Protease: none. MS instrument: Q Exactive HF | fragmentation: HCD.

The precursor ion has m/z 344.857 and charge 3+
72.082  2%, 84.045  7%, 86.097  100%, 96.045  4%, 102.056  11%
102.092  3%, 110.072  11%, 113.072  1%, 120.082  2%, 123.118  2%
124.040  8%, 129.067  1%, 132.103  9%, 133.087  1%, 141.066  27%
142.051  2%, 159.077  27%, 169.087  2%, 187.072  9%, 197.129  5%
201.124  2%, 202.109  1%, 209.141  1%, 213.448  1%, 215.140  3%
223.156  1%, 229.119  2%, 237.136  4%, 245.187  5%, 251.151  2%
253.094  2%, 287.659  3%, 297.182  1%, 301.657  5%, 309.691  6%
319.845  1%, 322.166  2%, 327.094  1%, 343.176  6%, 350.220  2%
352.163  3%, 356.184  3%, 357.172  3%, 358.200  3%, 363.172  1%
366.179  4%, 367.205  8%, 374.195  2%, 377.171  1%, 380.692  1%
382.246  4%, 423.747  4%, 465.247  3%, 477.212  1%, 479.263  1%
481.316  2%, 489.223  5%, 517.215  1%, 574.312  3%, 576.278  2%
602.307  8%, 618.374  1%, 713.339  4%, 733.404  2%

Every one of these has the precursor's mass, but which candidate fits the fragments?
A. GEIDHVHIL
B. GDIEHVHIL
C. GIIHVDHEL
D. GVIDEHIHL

A. For the b and y ions, the match counts are 10 for A, 6 for B, 1 for C and 2 for D.

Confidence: secure, 99%
Matched peaks: 132.10 = y1, 245.19 = y2, 382.25 = y3, 481.32 = y4, 618.37 = y5, 309.69 = y5^2, 733.40 = y6, 367.21 = y6^2, 423.75 = y7^2, 187.07 = b2, 358.20 = y6-18^2, 479.26 = y8-18^2, 159.08 = a2, 201.12 = internal-ID-28, 209.14 = internal-HV-28, 223.16 = internal-HI-28, 229.12 = internal-ID, 237.14 = internal-HV, 251.15 = internal-HI, 253.09 = internal-DH, 350.22 = internal-VHI, 352.16 = internal-DHV, 366.18 = internal-IDH, 374.20 = internal-HVH, 465.25 = internal-IDHV, 489.22 = internal-DHVH, 72.08 = imm. V, 84.05 = imm. E-18, 86.10 = imm. L/I, 102.06 = imm. E, 110.07 = imm. H